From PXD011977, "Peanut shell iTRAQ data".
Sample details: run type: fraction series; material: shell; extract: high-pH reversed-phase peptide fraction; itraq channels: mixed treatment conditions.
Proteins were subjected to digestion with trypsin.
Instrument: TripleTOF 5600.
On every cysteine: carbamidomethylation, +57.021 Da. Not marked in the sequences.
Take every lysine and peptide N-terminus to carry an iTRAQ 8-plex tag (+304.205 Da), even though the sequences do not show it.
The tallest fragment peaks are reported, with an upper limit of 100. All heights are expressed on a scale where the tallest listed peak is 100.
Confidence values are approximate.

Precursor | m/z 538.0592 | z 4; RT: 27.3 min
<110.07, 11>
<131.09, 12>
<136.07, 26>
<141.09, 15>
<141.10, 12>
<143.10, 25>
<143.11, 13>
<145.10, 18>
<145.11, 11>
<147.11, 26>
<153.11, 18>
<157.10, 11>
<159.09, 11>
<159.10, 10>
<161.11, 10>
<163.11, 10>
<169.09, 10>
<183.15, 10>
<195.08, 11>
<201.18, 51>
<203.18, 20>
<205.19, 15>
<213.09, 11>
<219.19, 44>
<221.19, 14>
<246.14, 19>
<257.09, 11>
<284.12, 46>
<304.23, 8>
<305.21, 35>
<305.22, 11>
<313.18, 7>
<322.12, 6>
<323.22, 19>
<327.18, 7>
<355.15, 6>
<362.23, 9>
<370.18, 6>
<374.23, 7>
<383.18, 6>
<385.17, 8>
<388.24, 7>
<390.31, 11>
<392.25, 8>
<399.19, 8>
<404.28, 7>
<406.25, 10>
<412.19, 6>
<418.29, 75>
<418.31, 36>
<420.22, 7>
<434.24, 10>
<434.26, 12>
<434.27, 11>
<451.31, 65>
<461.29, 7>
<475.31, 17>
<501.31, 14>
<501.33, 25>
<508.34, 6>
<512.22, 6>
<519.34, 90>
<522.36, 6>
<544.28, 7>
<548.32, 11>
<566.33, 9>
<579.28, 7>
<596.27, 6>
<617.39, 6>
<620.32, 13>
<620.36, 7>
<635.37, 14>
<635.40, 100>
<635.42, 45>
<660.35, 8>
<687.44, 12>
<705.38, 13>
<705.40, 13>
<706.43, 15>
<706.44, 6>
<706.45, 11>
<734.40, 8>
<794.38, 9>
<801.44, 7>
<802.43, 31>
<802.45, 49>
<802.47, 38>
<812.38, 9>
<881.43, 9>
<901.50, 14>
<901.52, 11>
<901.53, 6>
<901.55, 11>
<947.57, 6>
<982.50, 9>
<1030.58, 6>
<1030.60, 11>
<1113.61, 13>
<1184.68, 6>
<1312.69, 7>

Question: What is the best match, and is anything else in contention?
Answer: ITPADVETAAGIAPSK, almost certain

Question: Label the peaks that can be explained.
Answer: internal PAD = 284.12, internal TPAD = 385.17, a1 = 390.31, b1 = 418.29, y1 = 451.31, b2-18 = 501.33, b2 = 519.34, y3-18 = 617.39, y3 = 635.40, b4 = 687.44, y4 = 706.44, b5 = 802.45, b6 = 901.53, y7 = 947.57, b7 = 1030.58, b8-18 = 1113.61, b11-18 = 1312.69

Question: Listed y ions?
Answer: y1, y3, y4 and y7.

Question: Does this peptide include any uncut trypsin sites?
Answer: None.